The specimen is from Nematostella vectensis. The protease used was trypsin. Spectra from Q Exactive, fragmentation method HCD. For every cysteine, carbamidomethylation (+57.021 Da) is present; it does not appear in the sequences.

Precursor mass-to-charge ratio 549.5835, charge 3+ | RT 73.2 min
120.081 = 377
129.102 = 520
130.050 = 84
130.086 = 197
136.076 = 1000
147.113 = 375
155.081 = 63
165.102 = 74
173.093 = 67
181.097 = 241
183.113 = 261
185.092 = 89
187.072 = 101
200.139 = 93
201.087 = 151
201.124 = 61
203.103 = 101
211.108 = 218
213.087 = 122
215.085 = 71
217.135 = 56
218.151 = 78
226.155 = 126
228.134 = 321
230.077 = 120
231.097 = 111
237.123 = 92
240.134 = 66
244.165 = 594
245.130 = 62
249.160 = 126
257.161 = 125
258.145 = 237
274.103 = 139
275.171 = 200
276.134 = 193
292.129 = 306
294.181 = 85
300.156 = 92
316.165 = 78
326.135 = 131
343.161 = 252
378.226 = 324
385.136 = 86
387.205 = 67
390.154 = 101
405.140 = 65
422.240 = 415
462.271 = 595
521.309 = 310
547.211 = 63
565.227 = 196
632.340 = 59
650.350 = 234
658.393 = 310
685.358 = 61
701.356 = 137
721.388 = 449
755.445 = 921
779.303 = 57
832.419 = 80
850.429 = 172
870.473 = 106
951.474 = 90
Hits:
* YQSGEMTEAEVFQK (99%)
PTMs: none
Chemical formula: C71H107N17O26S
Precursor error: -0.4 ppm
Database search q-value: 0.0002
Measured neutral mass: 1645.729 Da
Order taken from the database: Y1-Q2, S3-E5
Peak labels: Y immonium at 136.076, y1-18 at 129.102, y6 at 721.388, y3 at 422.240, F immonium at 120.081, y1 at 147.113, y4 at 521.309, b2 at 292.129, y2-17 at 258.145, y5 at 650.350, y2 at 275.171, y1-17 at 130.086, b5 at 565.227, y7 at 850.429, SGE internal at 274.103, y2-18 at 257.161, AEV internal at 300.156, y8 at 951.474, y7-18 at 832.419, SGEM internal at 405.140, b5-18 at 547.211, y5-18 at 632.340, b7-18 at 779.303